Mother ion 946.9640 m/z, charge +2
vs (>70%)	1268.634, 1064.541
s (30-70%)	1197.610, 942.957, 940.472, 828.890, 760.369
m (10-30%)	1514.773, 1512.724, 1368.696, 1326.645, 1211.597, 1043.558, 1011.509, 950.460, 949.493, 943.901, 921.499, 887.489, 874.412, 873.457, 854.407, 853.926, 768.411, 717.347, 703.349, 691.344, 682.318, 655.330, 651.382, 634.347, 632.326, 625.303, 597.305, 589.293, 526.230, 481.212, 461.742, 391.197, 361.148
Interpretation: YSQFVGFPIYTWQEK
Match probability: 99%
Other possibilities: n/a
Calculated mass: 1891.9145 Da | Mass error: -0.5 ppm | Explained intensity: 39% | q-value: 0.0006 | Observed mass: 1891.913 Da | Termini: one end was not made by the enzyme
Annotation: 691.344: y(5), 854.407: y(6), 1064.541: y(8), 1211.597: y(9), 1268.634: y(10), 1514.773: y(12), 526.230: b(4), 625.303: b(5), 682.318: b(6), 949.493: y(7)-H2O, 950.460: y(7)-NH3, 597.305: y(9)-H2O^2+, 361.148: b(3)-H2O

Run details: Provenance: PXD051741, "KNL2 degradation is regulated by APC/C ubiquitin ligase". The sample material stems from Arabidopsis thaliana. Conditions of this sample: extract: IgG bead affinity purification, in-gel tryptic digest. Digestion: trypsin. Data acquired on maXis.